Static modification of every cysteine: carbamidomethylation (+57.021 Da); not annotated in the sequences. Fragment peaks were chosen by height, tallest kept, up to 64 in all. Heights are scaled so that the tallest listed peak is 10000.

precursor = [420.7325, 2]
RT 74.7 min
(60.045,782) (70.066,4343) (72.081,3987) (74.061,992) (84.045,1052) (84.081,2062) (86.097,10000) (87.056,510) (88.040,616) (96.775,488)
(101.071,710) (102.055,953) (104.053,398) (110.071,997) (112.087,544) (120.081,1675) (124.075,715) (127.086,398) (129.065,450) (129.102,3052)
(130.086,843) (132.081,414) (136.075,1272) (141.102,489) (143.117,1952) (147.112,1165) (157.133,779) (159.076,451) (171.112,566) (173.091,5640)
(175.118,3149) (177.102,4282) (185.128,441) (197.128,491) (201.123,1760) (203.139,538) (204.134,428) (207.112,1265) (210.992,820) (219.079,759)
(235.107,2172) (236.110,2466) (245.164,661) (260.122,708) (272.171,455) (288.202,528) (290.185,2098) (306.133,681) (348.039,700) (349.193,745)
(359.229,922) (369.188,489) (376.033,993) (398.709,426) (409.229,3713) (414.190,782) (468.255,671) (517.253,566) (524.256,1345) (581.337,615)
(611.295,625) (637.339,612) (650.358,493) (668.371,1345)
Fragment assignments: 173.091 = y_2+, 260.122 = y_3+, 369.188 = b_3+, 468.255 = b_4+, 581.337 = b_5+, 668.371 = b_6+, 650.358 = b_6-H2O+, 60.045 = Imm-S, 70.066 = Imm-P, 72.081 = Imm-V, 86.097 = Imm-L/I, 88.040 = Imm-D, 112.087 = Imm-R-NH3
Leading candidate: RPDVISPG [40%]
Precursor neutral mass: 839.450 Da

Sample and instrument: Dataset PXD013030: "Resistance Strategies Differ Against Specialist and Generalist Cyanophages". Enzyme used for proteolysis: trypsin. MS/MS on Q Exactive, fragmentation by HCD.